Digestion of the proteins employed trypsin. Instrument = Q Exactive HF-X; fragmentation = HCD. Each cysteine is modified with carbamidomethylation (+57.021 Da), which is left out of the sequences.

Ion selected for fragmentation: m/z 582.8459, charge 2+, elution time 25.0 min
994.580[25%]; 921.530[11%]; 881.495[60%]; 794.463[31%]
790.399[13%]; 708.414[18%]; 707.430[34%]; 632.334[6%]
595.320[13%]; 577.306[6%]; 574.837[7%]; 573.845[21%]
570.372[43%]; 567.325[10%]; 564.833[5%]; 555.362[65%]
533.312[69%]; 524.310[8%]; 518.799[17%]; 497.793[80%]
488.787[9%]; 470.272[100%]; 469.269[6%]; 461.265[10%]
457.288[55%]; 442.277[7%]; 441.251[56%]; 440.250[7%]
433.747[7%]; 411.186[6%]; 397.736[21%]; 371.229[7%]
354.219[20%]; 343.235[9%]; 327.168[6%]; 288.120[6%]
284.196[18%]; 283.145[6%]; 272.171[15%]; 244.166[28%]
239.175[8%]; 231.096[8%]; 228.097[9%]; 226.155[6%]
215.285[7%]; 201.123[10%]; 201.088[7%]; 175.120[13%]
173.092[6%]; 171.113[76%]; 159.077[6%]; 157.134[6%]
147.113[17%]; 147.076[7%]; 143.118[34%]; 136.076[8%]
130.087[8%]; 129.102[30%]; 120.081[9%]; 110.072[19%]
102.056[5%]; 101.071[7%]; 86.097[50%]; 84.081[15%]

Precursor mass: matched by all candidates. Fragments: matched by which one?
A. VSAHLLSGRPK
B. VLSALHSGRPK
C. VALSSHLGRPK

It's C: VALSSHLGRPK.

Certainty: near certain
Interpreted peaks:
y9^2: 497.793
b2: 171.113
y10^2: 533.312
y8: 881.495
y8^2: 441.251
y4: 457.288
imm(L/I): 86.097
y5: 570.372
a2: 143.118
y6: 707.430
y7: 794.463
y1-H2O: 129.102
y2: 244.166
y9: 994.580
precursor-H2O^2: 573.845
y7^2: 397.736
y6^2: 354.219
imm(H): 110.072
b3: 284.196
y1: 147.113
imm(K-NH3): 84.081
b6: 595.320
b9: 921.530
internal LS: 201.123
b9^2: 461.265
a6: 567.325
y9-H2O^2: 488.787
a4: 343.235
y1-NH3: 130.087
y10-H2O^2: 524.310
b5-H2O: 440.250
b4: 371.229
y2-H2O: 226.155
b6-H2O: 577.306